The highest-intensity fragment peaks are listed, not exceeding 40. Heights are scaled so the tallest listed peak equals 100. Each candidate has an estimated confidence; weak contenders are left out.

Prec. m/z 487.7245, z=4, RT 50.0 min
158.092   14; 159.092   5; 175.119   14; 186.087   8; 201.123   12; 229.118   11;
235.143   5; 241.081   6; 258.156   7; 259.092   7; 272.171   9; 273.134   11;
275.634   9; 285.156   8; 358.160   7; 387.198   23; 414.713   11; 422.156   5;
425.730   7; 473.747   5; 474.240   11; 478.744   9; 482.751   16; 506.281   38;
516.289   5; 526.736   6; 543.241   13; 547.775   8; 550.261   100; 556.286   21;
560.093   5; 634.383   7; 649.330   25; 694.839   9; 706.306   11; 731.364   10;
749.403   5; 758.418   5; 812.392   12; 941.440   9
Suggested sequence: NWEEGGYFNTDKPHPR via the M+1 peak
Probability: 85%
Alternative assignments: N(deam)WEEGGYFNTDKPHPR (confidence 5%)
A deamidated peptide is hard to tell from a heavier isotope of the unmodified one.
Mods: none
Chemical formula: C87H119N25O27
Monoisotopic mass: 1945.8707 Da
From protein: Fatty acid CoA ligase Acsl3 (ACSL3, O95573)
Organism: Homo sapiens
Precursor neutral mass: 1946.869 Da (M+1 peak)
Order taken from the database: N1-E4, G5-Y7, P13-H14
Ions assigned (top candidate): 506.281 y4+; 556.286 y9++; 482.751 y8++; 175.119 y1+; 158.092 y1-NH3+; 273.134 a2+; 474.240 y8-NH3++; 694.839 y12++; 272.171 y2+; 547.775 y9-NH3++; 425.730 y7++; 634.383 y5+; 749.403 y6+; 473.747 y8-H2O++; 159.092 immonium W

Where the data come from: Material from Homo sapiens was analysed. The sample: strain: NB4; material: cells; medium: RPMI-1640; method: label-free nanoLC-MS/MS, Q Exactive, Top10 HCD. Digestion was done with trypsin. Method used for fragmentation: HCD.